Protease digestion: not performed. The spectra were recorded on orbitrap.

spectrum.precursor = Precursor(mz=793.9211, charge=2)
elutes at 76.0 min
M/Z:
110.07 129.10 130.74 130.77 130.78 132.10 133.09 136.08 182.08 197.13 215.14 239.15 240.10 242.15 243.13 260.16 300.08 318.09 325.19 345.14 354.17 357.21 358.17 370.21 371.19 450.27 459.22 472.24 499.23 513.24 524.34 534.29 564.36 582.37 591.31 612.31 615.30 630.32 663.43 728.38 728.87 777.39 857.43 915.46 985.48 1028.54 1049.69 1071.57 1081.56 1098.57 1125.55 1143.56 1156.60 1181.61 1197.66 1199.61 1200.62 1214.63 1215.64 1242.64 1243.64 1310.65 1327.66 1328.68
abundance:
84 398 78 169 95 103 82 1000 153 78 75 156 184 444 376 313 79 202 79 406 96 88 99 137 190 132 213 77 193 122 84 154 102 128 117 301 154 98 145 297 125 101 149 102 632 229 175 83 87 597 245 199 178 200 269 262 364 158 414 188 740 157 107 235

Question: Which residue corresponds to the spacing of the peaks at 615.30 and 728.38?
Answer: Observed difference: 113.08. Matching residue: leucine or isoleucine (L/I). Residue mass: 113.08.

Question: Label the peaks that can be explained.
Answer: y1 +L (132.10) | y2 +Q (260.16) | b3 +KEV (357.21) | b5 +EE (615.30) | b6 +L (728.38) | b7 +E (857.43) | b8 +Q (985.48) | b9 +L (1098.57) | b10 +T (1199.61) | y2-H2O (242.15) | y2-NH3 (243.13) | y3-H2O (370.21) | y3-NH3 (371.19) | y4-NH3 (472.24) | b10-H2O (1181.61) | b11-NH3 (1310.65) | TQQ internal (358.17) | b10 M+1 (1200.62)

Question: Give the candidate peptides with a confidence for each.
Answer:
* KEVEELEQLTQQL | confident, 99%

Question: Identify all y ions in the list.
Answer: y1 and y2.

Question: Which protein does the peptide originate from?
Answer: Zyxin (ZYX, Q15942), residues 354 to 366.